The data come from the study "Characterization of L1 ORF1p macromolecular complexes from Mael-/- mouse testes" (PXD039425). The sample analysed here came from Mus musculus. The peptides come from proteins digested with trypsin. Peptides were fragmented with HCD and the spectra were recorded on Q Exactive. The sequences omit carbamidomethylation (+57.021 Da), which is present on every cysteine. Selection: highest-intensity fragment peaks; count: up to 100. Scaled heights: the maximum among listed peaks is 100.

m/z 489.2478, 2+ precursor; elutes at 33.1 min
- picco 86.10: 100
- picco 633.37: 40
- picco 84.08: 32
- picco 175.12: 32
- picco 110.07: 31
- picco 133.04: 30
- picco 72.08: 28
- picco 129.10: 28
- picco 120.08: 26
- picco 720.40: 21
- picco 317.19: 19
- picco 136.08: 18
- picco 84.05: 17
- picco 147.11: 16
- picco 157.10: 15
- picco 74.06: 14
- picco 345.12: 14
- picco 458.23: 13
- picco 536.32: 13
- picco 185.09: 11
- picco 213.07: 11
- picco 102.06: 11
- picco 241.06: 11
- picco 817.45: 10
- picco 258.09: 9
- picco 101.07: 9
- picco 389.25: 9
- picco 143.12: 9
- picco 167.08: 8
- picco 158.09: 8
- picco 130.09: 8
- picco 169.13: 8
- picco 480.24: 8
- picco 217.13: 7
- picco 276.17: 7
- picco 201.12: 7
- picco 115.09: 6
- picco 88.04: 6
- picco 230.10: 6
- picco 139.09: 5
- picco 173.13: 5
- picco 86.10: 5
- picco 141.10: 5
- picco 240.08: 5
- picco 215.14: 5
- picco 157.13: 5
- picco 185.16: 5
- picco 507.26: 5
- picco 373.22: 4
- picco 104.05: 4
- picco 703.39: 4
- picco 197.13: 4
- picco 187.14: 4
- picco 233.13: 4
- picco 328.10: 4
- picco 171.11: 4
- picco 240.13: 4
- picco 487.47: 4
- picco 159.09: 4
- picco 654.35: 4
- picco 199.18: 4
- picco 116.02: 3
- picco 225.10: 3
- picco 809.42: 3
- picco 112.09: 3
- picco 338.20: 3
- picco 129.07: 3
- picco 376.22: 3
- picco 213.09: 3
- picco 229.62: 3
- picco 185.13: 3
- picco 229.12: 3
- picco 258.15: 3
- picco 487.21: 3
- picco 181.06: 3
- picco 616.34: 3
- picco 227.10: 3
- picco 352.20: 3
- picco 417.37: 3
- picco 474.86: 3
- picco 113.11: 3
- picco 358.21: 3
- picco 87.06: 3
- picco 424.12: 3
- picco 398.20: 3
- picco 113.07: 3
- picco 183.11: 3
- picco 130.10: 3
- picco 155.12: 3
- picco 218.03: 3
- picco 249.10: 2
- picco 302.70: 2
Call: CPSPFLTR [99%]
PTMs: only the fixed ones
Chemical formula: C43H68N12O12S
Calculated monoisotopic mass: 976.4800 Da
Explained intensity: 50%
Bond coverage: 7 of 7
Species: Mus musculus
Order not fixed by the main ion series: none
Fragment matches: y1 = 175.12 | y2 = 276.17 | y3 = 389.25 | y4 = 536.32 | y5 = 633.37 | y5++ = 317.19 | y6 = 720.40 | y7 = 817.45 | b2 = 258.09 | b3 = 345.12 | y1-NH3 = 158.09 | y5-NH3 = 616.34 | y6-NH3 = 703.39 | y6-NH3++ = 352.20 | b2-H2O = 240.08 | a1 = 133.04 | a2 = 230.10 | precursor-H2O++ = 480.24 | int. PS-CO = 157.10 | int. PS-H2O = 167.08 | int. PS = 185.09 | int. LT-CO = 187.14 | int. LT-H2O = 197.13 | int. LT = 215.14 | int. PFL = 358.21 | imm(T) = 74.06 | imm(L/I) = 86.10 | imm(R-NH3) = 112.09 | imm(F) = 120.08